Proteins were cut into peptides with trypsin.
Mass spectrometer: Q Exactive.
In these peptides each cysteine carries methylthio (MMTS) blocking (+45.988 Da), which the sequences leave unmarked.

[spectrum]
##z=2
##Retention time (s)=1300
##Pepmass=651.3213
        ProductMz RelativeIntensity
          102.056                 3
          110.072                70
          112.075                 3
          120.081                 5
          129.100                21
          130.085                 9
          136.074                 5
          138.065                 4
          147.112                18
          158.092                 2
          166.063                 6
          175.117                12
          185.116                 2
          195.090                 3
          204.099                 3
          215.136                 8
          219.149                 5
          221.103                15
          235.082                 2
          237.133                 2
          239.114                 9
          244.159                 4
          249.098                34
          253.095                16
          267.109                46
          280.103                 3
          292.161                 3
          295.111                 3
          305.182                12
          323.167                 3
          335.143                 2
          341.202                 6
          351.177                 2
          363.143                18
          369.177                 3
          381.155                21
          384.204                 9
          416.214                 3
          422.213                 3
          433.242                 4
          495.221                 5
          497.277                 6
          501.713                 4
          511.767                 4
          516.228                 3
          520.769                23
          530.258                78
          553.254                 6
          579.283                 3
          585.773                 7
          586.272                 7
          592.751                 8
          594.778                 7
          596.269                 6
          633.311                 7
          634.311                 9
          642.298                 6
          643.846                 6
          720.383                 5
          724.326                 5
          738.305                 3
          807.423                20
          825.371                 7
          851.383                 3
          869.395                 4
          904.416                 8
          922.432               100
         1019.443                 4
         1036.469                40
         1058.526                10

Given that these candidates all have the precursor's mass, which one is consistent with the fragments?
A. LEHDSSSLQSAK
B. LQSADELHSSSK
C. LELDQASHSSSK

LEHDSSSLQSAK (A).

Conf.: 0.99
Fragment annotation:
imm(E) 102.06
imm(H) 110.07
y1-NH3 130.09
y1 147.11
a2 215.14
int EH-CO 239.11
int EH-H2O 249.10
int HD 253.10
int EH 267.11
y3 305.18
b6^2+ 335.14
y4-NH3 416.21
y4 433.24
b4 495.22
y10^2+ 530.26
y11-H2O^2+ 585.77
y11-NH3^2+ 586.27
y11^2+ 594.78
y7 720.38
b7-H2O 738.31
y8 807.42
b8-H2O 851.38
b8 869.40